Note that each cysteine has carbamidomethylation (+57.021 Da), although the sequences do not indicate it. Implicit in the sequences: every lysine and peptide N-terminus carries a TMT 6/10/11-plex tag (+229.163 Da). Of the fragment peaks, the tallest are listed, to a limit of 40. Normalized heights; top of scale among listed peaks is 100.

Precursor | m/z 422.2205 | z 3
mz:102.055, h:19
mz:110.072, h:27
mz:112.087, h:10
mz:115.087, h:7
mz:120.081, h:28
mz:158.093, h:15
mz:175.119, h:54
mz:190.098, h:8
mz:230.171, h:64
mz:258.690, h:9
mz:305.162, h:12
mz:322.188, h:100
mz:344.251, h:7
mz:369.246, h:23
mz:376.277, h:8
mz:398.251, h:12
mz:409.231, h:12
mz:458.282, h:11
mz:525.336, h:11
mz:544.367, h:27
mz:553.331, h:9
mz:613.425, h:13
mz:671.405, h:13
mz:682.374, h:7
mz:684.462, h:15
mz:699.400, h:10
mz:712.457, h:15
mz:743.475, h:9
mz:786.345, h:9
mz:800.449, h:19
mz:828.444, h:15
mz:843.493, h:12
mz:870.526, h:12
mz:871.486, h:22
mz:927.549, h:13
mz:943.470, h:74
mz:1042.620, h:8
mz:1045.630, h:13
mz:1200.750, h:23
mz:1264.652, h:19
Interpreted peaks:
y1	175.119
y2	322.188
b4	699.400
b5	828.444
b6	943.470
y1-NH3	158.093
y2-NH3	305.162
b3-NH3	553.331
b4-NH3	682.374
a4	671.405
a5	800.449
precursor	1264.652
immonium E	102.055
immonium R-NH3	112.087
immonium F	120.081
whole tag	230.171
First choice: RPSEEDFR (confidence 0.99)
Modifications: only the fixed ones
Monoisotopic mass: 1263.6411 Da
Precursor error: -1.1 ppm
Explained intensity: 59%
Cleavages seen: 4 of 7
Protein match: RNA-binding protein 12B (RBM12B, Q8IXT5)
Residues: 589-596
Precursor neutral mass: 1263.640 Da

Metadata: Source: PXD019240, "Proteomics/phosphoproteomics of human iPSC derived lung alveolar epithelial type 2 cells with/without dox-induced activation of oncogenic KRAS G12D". Origin (species): Homo sapiens. Sample details: strain: iPSC line with NKX2-1 GFP and SFTPC tdTomato reporters; material: iPSC-derived alveolar epithelial type 2 cells; genotype: doxycycline-inducible KRAS G12D in AAVS1; extract: whole proteome; tmt mix: doxycycline vs vehicle. Enzyme used for proteolysis: trypsin. Mass spectrometer: Q Exactive HF-X. These are deconvoluted peaks, so an ion of higher charge, the precursor included, can appear at its 1+ m/z.